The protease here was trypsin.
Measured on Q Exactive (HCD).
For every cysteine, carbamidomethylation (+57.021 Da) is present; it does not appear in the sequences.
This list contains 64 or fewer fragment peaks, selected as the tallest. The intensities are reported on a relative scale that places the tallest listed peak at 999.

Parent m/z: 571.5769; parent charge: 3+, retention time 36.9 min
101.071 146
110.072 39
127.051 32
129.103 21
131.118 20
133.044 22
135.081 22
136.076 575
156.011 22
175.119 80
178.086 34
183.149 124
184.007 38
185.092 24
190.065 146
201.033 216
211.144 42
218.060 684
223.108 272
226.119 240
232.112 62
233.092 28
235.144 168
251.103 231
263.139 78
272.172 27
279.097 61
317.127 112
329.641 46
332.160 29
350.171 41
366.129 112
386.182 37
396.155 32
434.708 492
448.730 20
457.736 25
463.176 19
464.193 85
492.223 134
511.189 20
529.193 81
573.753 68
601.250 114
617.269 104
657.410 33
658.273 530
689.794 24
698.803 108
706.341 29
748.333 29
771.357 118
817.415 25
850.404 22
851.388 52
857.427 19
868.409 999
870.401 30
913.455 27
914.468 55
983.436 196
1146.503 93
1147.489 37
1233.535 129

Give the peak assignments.
175.119 y1 +R, 464.193 y3 +CE, 601.250 y4 +H, 658.273 y5 +G, 329.641 y5++, 771.357 y6 +I, 386.182 y6++, 868.409 y7 +P, 434.708 y7++, 983.436 y8 +D, 492.223 y8++, 1146.503 y9 +Y, 573.753 y9++, 1233.535 y10 +S, 617.269 y10++, 698.803 y11++ +Y, 748.333 y12++ +V, 218.060 b2 +GC, 317.127 b3 +V, 850.404 y7-H2O, 851.388 y7-NH3, 689.794 y11-H2O++, 190.065 a2, 183.149 int. PI-CO, 211.144 int. PI, 223.108 int. YS-CO, 233.092 int. YS-H2O, 235.144 int. VY-CO, 251.103 int. YS, 263.139 int. VY, 279.097 int. YD, 332.160 int. VYS-H2O, 350.171 int. VYS, 366.129 int. SYD, 529.193 int. YSYD, 110.072 imm(H), 133.044 imm(C(cam)), 136.076 imm(Y)

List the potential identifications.
GCVYSYDPIGHCER
Match confidence: 0.99
Could also be: n/a

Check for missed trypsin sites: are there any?
Zero.

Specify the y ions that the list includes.
y1, y3, y4, y5, y6, y7, y8, y9, y10, y11 and y12.

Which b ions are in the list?
b2 and b3.